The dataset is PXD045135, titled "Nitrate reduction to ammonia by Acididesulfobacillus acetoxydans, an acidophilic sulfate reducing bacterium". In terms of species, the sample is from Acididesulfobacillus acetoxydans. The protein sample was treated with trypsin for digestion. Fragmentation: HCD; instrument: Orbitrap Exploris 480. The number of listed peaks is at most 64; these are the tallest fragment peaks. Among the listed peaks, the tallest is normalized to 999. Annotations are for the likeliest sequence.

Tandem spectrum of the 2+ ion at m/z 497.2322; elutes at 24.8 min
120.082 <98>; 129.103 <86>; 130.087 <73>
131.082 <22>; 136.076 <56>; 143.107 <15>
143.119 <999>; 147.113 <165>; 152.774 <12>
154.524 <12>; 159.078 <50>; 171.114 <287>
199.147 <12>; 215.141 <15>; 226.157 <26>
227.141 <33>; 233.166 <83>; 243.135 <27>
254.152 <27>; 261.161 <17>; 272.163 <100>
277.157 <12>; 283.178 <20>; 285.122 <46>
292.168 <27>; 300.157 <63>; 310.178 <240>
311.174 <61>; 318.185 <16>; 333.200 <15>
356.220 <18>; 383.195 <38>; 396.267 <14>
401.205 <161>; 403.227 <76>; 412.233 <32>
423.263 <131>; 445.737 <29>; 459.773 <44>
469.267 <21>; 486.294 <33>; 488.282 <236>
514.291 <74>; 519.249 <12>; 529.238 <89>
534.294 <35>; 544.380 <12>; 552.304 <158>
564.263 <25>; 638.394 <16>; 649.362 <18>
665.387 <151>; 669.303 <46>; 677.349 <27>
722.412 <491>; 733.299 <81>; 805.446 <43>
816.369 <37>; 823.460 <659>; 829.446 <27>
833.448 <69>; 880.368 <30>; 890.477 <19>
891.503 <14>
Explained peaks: {"imm F": 120.08, "a2": 233.17, "b2": 261.16, "y2": 285.12, "b3": 318.19, "y4": 529.24, "y6-CH4SO": 669.30, "y6": 733.30, "y7-CH4SO": 816.37, "y7": 880.37}
Putative IDs:
1) LFGM(+15.99)PFHE (90%)
Modifications: oxidation on M4; Chemical formula: C47H64N10O12S; Mass error: +7.3 ppm; Matched intensity: 10%; Cleavages seen: 5 of 7; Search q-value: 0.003; Neutral mass: 992.450 Da; Residues the ladder does not order: P5-F6, H7-E8
Likely co-fragmented peptide: GLTGLEIYK (2+), giving y1 147.11, b2 171.11, b3 272.16, y2 310.18, y3 423.26, y4 552.30, y5 665.39, y6 722.41, y7 823.46